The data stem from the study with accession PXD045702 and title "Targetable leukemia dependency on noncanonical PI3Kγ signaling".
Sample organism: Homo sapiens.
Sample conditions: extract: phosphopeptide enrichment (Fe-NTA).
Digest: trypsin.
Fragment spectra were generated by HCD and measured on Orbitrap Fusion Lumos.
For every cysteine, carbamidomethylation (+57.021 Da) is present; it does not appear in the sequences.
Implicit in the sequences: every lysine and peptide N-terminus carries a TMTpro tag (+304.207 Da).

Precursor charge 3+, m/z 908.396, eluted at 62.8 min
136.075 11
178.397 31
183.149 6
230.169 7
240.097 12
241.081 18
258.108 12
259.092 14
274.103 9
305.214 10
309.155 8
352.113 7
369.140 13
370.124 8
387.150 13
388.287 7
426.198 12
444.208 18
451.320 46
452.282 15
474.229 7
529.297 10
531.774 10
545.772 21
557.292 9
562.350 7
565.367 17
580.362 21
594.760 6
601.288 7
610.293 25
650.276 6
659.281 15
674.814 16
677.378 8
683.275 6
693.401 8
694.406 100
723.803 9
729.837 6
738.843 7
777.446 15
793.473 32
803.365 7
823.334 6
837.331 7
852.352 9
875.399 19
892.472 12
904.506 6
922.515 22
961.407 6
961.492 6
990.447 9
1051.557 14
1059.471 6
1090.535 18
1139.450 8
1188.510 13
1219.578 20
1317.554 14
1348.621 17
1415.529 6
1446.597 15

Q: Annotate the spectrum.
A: 451.320 [y1 +K], 580.362 [y2 +E], 793.473 [y4 +VN], 922.515 [y5 +E], 1051.557 [y6 +E], 452.282 [b1 +F], 565.367 [b2 +L], 694.406 [b3 +E], 990.447 [b5 +T[+79.9663]D], 1415.529 [b8 +S[+79.9663]EE], 562.350 [y2-H2O], 677.378 [y3-NH3], 904.506 [y5-H2O], 777.446 [b4-H3PO4], 892.472 [b5-H3PO4], 1059.471 [b6-H3PO4], 1188.510 [b7-H3PO4], 1317.554 [b8-H3PO4], 1446.597 [b9-H3PO4], 240.097 [EQ-H2O internal], 241.081 [EE-H2O internal], 258.108 [EQ internal], 259.092 [EE internal], 369.140 [EEQ-H2O internal], 387.150 [EEQ internal], 305.214 [intact tag]

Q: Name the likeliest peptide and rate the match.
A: FLET[+79.9663]DS[+79.9663]EEEQEEVNEK, 0.99

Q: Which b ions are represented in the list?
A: b1, b2, b3, b5 and b8.

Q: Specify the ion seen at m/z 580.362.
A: That's y2 at m/z 580.362, in other words the last 2 residues (EK), charge 1+.

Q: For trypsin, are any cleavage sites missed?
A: Zero missed sites.

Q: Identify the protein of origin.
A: Nucleolar protein 8 (NOL8, Q76FK4), residues 885 to 900.